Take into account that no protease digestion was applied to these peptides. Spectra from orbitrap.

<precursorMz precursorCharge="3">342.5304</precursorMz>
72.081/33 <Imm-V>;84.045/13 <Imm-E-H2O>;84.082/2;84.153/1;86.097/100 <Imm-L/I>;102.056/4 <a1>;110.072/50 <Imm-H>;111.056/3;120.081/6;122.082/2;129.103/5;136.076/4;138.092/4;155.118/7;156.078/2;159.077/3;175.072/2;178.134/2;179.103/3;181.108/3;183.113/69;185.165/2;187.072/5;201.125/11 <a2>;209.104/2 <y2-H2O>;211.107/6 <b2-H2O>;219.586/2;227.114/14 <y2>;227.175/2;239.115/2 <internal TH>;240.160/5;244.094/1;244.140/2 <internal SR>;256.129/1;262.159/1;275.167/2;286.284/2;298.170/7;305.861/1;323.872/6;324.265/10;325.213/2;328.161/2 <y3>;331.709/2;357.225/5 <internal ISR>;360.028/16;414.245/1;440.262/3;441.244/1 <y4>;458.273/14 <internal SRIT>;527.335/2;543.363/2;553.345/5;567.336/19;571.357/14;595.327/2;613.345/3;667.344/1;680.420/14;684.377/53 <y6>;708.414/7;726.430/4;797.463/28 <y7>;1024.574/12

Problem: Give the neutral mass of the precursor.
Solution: It is 1024.569 Da, since (m/z − 1.00728) × 3 gives that value.

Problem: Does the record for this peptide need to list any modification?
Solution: Nope.

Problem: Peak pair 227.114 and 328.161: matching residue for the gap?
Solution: Difference 101.047, in line with threonine (T) (residue mass 101.048).

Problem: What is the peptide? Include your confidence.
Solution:
1) EVISRITHA (prob. 0.95)

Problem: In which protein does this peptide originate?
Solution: Cholesterol transporter ABCA5 (ABCA5, Q8WWZ7), residues 1411 to 1419.

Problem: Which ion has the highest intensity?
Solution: The peak at m/z 86.097 is the ion Imm-L/I, which here means the immonium ion of leucine or isoleucine.